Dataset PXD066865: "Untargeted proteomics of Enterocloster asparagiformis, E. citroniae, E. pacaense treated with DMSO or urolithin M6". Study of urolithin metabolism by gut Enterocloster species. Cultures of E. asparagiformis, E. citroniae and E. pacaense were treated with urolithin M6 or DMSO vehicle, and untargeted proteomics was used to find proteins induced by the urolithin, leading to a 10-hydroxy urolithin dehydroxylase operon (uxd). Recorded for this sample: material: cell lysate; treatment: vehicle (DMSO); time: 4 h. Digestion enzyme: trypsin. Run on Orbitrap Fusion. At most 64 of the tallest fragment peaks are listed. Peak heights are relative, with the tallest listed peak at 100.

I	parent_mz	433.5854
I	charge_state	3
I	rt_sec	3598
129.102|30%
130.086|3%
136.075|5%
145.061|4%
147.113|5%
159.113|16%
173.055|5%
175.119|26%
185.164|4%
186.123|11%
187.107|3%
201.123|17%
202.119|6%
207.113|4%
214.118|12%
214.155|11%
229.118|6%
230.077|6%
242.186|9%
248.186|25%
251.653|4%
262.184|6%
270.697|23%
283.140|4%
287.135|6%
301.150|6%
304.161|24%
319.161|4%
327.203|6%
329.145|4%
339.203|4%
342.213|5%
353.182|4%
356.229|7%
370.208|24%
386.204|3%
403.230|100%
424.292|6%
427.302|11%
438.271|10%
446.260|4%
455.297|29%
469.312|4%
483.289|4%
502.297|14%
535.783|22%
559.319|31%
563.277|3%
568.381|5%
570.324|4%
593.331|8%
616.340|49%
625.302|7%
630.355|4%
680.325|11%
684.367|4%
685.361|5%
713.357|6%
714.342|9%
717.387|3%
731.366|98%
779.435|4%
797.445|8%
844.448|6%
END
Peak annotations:
- 175.12: y1 +R
- 304.16: y2 +E
- 403.23: y3 +V
- 202.12: y3++
- 502.30: y4 +V
- 251.65: y4++
- 559.32: y5 +G
- 616.34: y6 +G
- 731.37: y7 +N(deam)
- 844.45: y8 +I
- 593.33: y11++ +KNV
- 242.19: b2 +LK
- 356.23: b3 +N
- 455.30: b4 +V
- 568.38: b5 +I
- 797.45: b8 +N(deam)GG
- 287.14: y2-NH3
- 386.20: y3-NH3
- 713.36: y7-H2O
- 714.34: y7-NH3
- 339.20: b3-NH3
- 438.27: b4-NH3
- 779.44: b8-H2O
- 427.30: a4
- 145.06: int. N(deam)G-CO
- 173.06: int. N(deam)G
- 186.12: int. NV-CO
- 201.12: int. IN(deam)-CO
- 214.12: int. NV
- 229.12: int. IN(deam)
- 230.08: int. N(deam)GG
- 327.20: int. NVI
- 329.15: int. N(deam)GGV
- 342.21: int. KNV
Candidate: LKNVIN(deam)GGVVER
Match probability: 99%
Alternatives: nothing close
Elemental formula: C56H99N17O18
Precursor mass error: -0.8 ppm
Bond coverage: 11 of 11
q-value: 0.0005
Observed mass: 1297.734 Da
Order taken from the database: none